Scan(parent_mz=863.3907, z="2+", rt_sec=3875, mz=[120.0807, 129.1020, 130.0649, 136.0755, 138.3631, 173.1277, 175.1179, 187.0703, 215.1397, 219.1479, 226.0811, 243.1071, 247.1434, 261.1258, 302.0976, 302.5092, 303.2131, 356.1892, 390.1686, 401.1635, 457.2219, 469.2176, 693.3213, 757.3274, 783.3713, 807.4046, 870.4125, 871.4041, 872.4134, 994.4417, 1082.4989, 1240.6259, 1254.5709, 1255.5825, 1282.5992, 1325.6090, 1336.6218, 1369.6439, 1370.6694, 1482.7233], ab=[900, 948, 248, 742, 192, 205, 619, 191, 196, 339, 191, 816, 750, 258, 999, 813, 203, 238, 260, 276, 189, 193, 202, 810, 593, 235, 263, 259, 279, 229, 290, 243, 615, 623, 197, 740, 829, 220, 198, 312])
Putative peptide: DADVAGDADISVQMYR
Probability: 90%
Modifications: none; Calculated mass: 1724.7676 Da; Precursor mass error: -0.4 ppm; Cleavages seen: 7 of 15; Source protein: Uncharacterized protein (A0A7M7H8W7); Position in protein: 391-406; Precursor neutral mass: 1724.767 Da; Order not fixed by the main ion series: D1-A2, G6-I10, S11-Q13, M14-Y15
What each peak is: imm Y 136.0755, y1 175.1179, b2 187.0703, b3 302.0976, b4 401.1635, y3 469.2176, y6 783.3713, y11 1254.5709, y11 13C 1255.5825, y12 1325.6090

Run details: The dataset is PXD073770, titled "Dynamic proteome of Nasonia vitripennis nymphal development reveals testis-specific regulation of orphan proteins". Sample source (organism): Nasonia vitripennis. Enzyme: trypsin. The data come from Q Exactive HF.